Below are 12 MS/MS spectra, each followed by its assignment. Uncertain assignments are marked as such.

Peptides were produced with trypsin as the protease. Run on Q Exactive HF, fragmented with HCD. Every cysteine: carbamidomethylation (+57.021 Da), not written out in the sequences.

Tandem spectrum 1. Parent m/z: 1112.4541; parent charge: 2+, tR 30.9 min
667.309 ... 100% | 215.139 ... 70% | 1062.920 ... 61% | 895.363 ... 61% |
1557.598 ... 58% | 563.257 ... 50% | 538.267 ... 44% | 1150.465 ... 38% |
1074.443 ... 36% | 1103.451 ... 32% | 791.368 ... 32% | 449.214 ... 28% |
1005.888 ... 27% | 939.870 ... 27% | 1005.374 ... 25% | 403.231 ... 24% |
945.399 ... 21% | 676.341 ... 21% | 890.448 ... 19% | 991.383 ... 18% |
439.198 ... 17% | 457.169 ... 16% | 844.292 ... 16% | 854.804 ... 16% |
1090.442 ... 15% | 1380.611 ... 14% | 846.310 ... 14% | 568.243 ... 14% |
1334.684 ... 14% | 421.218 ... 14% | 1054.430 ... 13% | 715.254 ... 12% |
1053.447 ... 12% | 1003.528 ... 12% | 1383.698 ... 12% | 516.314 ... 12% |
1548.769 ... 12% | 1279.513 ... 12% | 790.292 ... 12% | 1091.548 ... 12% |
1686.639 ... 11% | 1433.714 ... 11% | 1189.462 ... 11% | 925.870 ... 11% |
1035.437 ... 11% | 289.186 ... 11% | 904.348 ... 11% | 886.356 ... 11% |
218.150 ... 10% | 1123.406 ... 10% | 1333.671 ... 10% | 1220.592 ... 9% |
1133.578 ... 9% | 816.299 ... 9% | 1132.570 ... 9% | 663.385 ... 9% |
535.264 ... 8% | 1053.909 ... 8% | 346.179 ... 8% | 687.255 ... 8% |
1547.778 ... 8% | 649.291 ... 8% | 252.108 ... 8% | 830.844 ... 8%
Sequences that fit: no peptide assigned

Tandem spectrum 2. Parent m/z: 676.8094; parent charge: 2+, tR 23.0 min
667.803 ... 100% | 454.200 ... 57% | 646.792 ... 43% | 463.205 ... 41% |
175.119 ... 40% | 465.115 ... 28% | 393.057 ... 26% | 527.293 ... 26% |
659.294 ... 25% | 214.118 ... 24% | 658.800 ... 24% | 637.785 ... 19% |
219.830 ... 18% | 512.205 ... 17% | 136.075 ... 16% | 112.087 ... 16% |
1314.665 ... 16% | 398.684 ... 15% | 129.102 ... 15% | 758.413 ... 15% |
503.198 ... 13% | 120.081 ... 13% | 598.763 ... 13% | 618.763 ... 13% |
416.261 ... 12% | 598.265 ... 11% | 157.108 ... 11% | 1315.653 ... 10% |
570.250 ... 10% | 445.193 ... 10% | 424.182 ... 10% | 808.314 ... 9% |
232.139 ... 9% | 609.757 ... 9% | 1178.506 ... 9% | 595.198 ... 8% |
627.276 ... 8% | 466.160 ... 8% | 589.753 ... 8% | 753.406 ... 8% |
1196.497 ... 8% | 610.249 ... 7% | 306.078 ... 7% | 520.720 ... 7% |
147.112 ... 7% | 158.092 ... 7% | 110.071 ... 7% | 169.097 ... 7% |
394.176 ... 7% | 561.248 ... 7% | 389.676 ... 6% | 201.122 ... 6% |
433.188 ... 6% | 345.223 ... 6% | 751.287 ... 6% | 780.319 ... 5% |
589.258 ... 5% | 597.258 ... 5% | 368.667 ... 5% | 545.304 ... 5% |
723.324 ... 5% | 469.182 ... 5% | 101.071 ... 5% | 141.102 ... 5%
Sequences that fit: {"VNVDEVGGEALGR, carrying a calcium ion in place of two protons (+37.947 Da) at an undetermined site": "probable"}
Fragment annotation:
ion	m/z
imm. R-NH3	112.087
y1-H2O	157.108
y1-NH3	158.092
y1	175.119
b2	214.118
y2	232.139
y3	345.223
y4	416.261
y9-H2O++	454.200
y9++	463.205
y10-NH3++	512.205
y10++	520.720
y5-H2O	527.293
y5	545.304
y11-H2O++	561.248
y11++	570.250
b5	595.198
y12-NH3++	618.763
y12++	627.276
prec-H2O++	667.803
b7	751.287
y8	758.413
a8	780.319
b8	808.314
b12	1178.506

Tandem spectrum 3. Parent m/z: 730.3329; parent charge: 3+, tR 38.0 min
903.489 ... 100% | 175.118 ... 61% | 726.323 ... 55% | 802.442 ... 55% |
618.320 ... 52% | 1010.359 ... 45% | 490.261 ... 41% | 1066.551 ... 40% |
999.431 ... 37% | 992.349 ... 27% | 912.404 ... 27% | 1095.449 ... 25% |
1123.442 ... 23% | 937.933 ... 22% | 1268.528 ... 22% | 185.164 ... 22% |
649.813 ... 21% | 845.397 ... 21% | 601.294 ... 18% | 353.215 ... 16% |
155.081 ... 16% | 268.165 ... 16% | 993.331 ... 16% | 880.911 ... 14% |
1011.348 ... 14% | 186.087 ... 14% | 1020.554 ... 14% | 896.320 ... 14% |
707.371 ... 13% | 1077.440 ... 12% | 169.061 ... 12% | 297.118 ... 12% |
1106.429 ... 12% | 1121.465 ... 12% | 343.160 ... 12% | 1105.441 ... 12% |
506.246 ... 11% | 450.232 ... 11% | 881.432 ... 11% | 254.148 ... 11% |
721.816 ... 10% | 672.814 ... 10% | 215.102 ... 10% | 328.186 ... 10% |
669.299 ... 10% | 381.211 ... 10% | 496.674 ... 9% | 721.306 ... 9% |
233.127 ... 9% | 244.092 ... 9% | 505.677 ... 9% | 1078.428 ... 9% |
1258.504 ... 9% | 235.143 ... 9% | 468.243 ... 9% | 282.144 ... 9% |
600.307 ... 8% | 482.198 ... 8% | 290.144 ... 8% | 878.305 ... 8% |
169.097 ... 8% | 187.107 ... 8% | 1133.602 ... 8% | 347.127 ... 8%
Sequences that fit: {"EGQNANMENLYTALQSIDR and a sodium ion in place of a proton (+21.982 Da), position not fixed by the fragments": "probable"}
Fragment annotation:
ion	m/z
b2-H2O	169.061
y1	175.118
internal GQ	186.087
y2	290.144
b3-H2O	297.118
b5-H2O	482.198
y4	490.261
y5-H2O	600.307
y5-NH3	601.294
y5	618.320
y7	802.442
y14++	845.397
b8-H2O	878.305
y15++	880.911
b8	896.320
y8	903.489
y16++	937.933
b9-H2O	992.349
b9-NH3	993.331
b9	1010.359
y9	1066.551
a10	1095.449
b10-H2O	1105.441
b10	1123.442

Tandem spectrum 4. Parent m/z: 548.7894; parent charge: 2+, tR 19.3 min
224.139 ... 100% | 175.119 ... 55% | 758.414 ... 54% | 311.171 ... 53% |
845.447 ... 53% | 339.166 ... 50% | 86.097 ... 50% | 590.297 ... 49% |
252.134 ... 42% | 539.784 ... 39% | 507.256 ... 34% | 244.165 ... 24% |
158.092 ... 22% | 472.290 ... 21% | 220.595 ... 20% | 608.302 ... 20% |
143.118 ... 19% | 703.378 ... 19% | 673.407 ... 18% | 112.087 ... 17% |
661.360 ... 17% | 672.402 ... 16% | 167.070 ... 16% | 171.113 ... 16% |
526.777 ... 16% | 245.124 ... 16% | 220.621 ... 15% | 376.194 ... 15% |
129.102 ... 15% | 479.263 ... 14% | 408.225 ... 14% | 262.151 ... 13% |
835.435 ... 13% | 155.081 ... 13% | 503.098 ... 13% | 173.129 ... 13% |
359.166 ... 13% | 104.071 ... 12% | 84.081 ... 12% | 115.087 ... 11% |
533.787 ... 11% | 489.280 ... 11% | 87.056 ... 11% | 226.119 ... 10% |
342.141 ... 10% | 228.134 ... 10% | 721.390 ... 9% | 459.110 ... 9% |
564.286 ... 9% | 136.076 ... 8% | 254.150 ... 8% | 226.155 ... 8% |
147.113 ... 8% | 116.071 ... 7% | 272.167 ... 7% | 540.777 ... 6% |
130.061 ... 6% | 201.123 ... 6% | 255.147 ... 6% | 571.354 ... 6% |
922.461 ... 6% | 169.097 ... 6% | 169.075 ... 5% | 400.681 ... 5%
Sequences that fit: {"EQIKSLNSR plus a sodium ion in place of a proton (+21.982 Da), site not determined": "probable"}
Fragment annotation:
ion	m/z
imm. K-NH3	84.081
imm. L/I	86.097
imm. N	87.056
imm. R-NH3	112.087
y1-NH3	158.092
y1	175.119
y2-NH3	245.124
b4-H2O++	252.134
y2	262.151
y3-NH3	359.166
y3	376.194
y4	489.280
prec-H2O++	539.784
b5-H2O	590.297
b5	608.302
b6-H2O	703.378
b6	721.390
b7	835.435
b8	922.461

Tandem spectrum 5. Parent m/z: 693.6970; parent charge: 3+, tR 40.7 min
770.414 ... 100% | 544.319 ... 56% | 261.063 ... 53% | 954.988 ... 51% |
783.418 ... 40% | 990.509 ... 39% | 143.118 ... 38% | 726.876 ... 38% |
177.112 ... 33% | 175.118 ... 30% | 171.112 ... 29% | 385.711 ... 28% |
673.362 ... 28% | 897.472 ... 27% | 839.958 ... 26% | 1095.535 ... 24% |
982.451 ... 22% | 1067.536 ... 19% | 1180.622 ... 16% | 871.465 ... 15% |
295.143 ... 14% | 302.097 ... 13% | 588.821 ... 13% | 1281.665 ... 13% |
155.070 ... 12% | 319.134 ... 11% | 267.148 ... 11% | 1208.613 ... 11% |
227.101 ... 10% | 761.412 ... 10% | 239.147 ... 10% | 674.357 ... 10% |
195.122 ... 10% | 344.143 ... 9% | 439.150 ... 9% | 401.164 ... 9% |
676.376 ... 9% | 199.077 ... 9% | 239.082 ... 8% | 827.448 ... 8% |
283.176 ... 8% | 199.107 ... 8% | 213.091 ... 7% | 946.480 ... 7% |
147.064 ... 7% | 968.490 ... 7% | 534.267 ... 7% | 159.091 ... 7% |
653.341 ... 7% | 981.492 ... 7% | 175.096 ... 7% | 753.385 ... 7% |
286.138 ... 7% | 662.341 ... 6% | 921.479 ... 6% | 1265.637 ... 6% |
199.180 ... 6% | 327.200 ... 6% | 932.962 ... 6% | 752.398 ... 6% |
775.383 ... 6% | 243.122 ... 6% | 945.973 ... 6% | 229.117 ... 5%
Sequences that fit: {"VADDLLFEGLLTPEGAQIR with a sodium ion in place of a proton (+21.982 Da) (unlocalised)": "probable"}
Fragment annotation:
ion	m/z
a2	143.118
b2	171.112
y1	175.118
internal TP	199.107
internal PE	227.101
internal DL	229.117
b3	286.138
internal ADD	302.097
internal DDL	344.143
y7++	385.711
b4	401.164
y5	544.319
y12++	653.341
y6	673.362
y13++	726.876
y7-H2O	752.398
y7-NH3	753.385
y7	770.414
y14++	783.418
y15++	839.958
y8	871.465
y16++	897.472
y17-H2O++	945.973
y17-NH3++	946.480
y17++	954.988
y18-H2O++	981.492
b9	982.451
y18++	990.509
a10	1067.536
b10	1095.535
a11	1180.622
b11	1208.613

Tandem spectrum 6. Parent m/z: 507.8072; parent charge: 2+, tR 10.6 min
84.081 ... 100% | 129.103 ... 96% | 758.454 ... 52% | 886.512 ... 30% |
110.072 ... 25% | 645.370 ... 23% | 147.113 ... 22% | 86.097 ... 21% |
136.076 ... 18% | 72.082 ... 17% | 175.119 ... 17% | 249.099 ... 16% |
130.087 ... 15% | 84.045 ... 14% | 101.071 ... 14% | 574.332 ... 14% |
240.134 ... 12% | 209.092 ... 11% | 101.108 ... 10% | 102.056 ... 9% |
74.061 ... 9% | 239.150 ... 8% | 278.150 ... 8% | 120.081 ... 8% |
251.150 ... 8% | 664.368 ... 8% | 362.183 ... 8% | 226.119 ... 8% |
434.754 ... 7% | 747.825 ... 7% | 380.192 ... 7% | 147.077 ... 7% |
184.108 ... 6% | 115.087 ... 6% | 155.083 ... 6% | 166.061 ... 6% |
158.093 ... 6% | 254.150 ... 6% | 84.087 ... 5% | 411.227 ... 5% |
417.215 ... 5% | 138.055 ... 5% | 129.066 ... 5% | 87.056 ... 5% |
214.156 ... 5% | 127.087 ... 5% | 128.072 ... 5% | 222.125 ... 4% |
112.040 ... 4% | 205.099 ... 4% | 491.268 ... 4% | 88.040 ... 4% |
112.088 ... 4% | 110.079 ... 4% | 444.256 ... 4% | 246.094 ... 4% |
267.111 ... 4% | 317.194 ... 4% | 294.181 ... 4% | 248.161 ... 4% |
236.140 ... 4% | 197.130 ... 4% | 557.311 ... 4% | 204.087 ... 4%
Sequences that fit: {"KQLATK[+27.9949]AAR": "favoured", "KQLAT[+27.9949]KAAR": "outside chance"}
Fragment annotation for the first candidate:
ion	m/z
imm. T	74.061
imm. Q-NH3	84.045
imm. K-NH3	84.081
imm. L/I	86.097
imm. Q	101.071
a1	101.108
imm. R-NH3	112.088
y1-NH3	158.093
y1	175.119
b2-H2O	239.150
b2-NH3	240.134
y3	317.194
y8-H2O++	434.754
y5-NH3	557.311
y5	574.332
y6	645.370
y7	758.454
y8	886.512

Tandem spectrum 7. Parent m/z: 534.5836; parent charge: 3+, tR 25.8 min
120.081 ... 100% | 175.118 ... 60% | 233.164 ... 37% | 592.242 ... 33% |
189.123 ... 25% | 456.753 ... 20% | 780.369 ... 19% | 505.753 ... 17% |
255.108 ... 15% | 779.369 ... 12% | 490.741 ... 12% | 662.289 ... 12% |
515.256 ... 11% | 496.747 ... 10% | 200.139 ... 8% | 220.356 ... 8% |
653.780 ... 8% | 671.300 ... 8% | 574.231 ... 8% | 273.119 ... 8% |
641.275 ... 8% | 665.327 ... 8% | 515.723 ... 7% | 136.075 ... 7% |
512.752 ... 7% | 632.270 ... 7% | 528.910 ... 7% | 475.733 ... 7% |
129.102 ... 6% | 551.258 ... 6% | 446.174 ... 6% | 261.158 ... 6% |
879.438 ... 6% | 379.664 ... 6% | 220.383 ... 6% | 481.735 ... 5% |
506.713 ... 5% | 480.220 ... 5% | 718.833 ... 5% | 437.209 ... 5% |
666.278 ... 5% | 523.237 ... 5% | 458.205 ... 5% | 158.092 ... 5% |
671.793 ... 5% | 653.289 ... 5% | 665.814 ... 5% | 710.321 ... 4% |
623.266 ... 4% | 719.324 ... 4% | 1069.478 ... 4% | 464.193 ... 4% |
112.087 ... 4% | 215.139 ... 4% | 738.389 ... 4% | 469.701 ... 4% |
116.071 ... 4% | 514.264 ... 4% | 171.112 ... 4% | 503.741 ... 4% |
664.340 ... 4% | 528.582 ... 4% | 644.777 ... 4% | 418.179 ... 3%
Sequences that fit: {"FIFEDQIRPQDR with a calcium ion in place of two protons (+37.947 Da); the site is not settled": "uncertain"}
Fragment annotation:
ion	m/z
imm. R-NH3	112.087
imm. F	120.081
y1-NH3	158.092
y1	175.118
a2	233.164
b2	261.158
y2-NH3	273.119
y7++	456.753
y8-NH3++	505.753
y8++	514.264
y4	515.256
prec-H2O+++	528.582
prec-NH3+++	528.910
y10-H2O++	662.289
y10++	671.300
y11-H2O++	718.833
y11-NH3++	719.324
b8-H2O	1069.478

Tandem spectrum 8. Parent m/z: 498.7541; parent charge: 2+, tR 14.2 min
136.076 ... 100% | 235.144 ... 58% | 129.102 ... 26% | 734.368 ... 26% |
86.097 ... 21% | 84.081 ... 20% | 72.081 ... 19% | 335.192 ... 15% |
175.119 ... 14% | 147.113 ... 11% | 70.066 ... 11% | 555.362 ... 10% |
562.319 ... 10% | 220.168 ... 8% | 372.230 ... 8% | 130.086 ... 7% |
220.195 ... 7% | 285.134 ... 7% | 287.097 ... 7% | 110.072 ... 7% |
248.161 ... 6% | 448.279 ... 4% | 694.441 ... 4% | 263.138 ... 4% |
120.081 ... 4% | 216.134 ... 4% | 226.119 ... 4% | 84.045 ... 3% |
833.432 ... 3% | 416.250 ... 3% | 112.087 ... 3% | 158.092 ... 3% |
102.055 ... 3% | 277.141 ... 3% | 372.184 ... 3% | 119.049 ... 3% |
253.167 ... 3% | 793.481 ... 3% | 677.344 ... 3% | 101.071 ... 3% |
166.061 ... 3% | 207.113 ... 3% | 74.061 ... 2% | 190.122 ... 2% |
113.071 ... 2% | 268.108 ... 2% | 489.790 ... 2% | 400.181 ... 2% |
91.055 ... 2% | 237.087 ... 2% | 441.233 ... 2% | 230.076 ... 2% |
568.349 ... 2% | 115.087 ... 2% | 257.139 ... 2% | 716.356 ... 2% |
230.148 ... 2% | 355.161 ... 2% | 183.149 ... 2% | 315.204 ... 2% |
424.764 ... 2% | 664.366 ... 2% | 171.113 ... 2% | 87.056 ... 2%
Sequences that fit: {"YVGN[+0.9840]NISTK": "secure"}
Fragment annotation:
ion	m/z
imm. V	72.081
imm. T	74.061
imm. K-NH3	84.081
imm. L/I	86.097
imm. N	87.056
y1-H2O	129.102
y1-NH3	130.086
imm. Y	136.076
y1	147.113
internal N[+0.9840]N	230.076
y2-H2O	230.148
a2	235.144
y2	248.161
b2	263.138
internal GN[+0.9840]N	287.097
y3	335.192
internal GN[+0.9840]NI	400.181
y4	448.279
y5	562.319
y6	677.344
y7-H2O	716.356
y7	734.368
y8	833.432

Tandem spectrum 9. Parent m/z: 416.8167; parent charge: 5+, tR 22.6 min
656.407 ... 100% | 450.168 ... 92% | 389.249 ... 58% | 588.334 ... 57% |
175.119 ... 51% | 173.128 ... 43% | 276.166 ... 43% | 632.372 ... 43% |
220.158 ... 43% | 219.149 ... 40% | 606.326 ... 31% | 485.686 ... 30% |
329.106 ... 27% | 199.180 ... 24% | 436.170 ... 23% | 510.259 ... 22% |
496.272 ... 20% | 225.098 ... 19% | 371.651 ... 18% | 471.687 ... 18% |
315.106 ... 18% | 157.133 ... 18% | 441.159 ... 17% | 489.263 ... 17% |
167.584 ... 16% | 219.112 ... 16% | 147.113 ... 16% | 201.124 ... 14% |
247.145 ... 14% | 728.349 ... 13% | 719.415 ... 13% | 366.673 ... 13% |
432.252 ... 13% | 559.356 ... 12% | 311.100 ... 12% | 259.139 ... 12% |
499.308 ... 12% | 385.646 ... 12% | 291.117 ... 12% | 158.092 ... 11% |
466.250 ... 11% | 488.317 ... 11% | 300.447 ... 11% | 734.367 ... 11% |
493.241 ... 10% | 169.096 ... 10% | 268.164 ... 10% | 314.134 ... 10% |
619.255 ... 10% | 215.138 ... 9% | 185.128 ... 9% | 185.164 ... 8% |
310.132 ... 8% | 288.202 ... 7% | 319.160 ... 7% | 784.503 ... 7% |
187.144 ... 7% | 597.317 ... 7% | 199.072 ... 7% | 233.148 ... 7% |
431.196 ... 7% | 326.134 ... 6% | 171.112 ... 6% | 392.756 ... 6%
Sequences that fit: {"HSHAGELEALGGVKPAVLTR with a calcium ion in place of two protons (+37.947 Da) (unlocalised)": "probable"}
Fragment annotation:
ion	m/z
internal AL-CO	157.133
y1-NH3	158.092
internal PA	169.096
internal LG	171.112
y1	175.119
internal AL	185.128
internal LT-CO	187.144
internal LT	215.138
b2	225.098
y2-NH3	259.139
internal PAV	268.164
y2	276.166
b8+++	300.447
b6++	310.132
b7++	366.673
y3	389.249
y7++	392.756
b8-H2O++	441.159
b8++	450.168
b9++	485.686
y4	488.317
y10++	499.308
y5	559.356
b6	619.255
y6	656.407
y7	784.503

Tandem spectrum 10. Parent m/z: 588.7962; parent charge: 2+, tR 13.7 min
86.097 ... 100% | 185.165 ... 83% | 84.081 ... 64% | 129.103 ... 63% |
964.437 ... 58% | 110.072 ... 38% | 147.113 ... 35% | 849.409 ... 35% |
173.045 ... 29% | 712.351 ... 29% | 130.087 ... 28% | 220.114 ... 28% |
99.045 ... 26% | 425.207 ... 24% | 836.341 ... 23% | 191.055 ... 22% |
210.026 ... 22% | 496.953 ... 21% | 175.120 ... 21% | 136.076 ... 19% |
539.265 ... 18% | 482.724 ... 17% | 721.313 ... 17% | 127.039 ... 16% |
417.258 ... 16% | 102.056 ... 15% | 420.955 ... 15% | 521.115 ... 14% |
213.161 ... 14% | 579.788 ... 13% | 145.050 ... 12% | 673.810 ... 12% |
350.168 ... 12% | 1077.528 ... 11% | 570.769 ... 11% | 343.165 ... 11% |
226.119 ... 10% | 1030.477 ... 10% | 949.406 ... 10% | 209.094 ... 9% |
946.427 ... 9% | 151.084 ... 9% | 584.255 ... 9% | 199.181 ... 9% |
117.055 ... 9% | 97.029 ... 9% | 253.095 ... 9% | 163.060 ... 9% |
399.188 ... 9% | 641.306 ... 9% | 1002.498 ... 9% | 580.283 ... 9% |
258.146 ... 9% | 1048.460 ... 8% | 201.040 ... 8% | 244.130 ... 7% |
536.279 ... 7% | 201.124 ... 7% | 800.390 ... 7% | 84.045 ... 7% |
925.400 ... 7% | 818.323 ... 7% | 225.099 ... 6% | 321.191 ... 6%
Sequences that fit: {"VIDHAIETEK plus a sodium ion in place of a proton (+21.982 Da), site not determined": "probable"}
Fragment annotation:
ion	m/z
imm. E-H2O	84.045
imm. K-NH3	84.081
imm. L/I	86.097
imm. E	102.056
imm. H	110.072
y1-H2O	129.103
y1-NH3	130.087
y1	147.113
a2	185.165
b2	213.161
internal DH-CO	225.099
internal DH	253.095
y2-H2O	258.146
y7++	425.207
y8++	482.724
b5	536.279
y9++	539.265
prec-H2O++	579.788
prec-NH3++	580.283
y5	641.306
y6	712.351
b7	800.390
y7	849.409
y8-H2O	946.427
y8	964.437
b9	1030.477
y9	1077.528

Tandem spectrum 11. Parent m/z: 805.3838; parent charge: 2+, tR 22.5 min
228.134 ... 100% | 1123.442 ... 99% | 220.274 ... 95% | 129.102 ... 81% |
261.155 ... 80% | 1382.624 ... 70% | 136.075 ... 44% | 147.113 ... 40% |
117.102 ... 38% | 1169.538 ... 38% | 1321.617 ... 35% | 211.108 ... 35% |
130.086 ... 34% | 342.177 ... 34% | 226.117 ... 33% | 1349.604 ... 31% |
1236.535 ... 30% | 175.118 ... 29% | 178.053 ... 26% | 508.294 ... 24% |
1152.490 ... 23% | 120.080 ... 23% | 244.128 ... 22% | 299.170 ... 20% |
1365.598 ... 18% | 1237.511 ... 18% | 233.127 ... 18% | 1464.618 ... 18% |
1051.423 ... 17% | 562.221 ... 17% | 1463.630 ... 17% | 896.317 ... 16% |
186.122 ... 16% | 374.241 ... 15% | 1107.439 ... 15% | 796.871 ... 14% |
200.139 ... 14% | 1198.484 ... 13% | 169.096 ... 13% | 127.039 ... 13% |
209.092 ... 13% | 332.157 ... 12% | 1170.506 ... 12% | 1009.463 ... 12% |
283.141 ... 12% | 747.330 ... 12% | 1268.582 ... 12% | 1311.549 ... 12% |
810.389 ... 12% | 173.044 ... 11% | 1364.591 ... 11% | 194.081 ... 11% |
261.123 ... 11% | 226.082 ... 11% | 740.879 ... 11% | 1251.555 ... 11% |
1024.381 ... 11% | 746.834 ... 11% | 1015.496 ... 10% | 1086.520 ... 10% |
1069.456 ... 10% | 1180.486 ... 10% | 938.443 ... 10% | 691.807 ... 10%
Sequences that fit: {"VQNVCAQGEDILNK plus a sodium ion in place of a proton (+21.982 Da), site not determined": "probable"}
Fragment annotation:
ion	m/z
y1-H2O	129.102
y1-NH3	130.086
y1	147.113
a2	200.139
b2-NH3	211.108
b2	228.134
y2-NH3	244.128
y2	261.155
b3	342.177
y3	374.241
y13-H2O++	746.834
y13-NH3++	747.330
prec-NH3++	796.871
y7	810.389
y8	938.443
b10	1123.442
y10-NH3	1152.490
y10	1169.538
b11	1236.535
y11-NH3	1251.555
y11	1268.582
a12	1321.617
b12	1349.604
y12-NH3	1365.598
y12	1382.624
b13	1463.630

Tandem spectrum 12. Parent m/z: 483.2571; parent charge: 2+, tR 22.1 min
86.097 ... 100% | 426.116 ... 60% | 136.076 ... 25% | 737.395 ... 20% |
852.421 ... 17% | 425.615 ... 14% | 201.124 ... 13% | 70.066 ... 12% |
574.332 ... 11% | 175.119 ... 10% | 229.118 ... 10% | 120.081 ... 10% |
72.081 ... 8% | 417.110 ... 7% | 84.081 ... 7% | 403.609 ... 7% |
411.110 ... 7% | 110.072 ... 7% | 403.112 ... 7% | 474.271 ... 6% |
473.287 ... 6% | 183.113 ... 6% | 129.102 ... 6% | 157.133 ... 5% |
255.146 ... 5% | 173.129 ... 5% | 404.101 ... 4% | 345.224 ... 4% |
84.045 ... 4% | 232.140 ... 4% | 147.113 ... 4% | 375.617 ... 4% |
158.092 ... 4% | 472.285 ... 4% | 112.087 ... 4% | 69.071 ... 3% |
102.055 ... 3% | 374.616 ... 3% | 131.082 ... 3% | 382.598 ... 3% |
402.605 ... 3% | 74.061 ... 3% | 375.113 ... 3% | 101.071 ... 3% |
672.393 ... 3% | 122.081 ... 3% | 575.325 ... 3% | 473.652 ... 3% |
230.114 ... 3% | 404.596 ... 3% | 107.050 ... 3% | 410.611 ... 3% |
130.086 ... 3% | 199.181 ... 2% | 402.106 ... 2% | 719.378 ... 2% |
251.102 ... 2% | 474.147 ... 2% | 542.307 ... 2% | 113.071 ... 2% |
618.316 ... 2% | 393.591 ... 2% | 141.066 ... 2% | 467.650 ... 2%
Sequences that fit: {"IDYTQLGR": "secure"}
Fragment annotation:
ion	m/z
imm. T	74.061
imm. Q-NH3	84.045
imm. L/I	86.097
imm. Q	101.071
imm. R-NH3	112.087
imm. Y	136.076
y1-NH3	158.092
y1	175.119
a2	201.124
b2	229.118
internal TQ	230.114
y2	232.140
y3	345.224
y4	473.287
y5	574.332
y6-H2O	719.378
y6	737.395
y7	852.421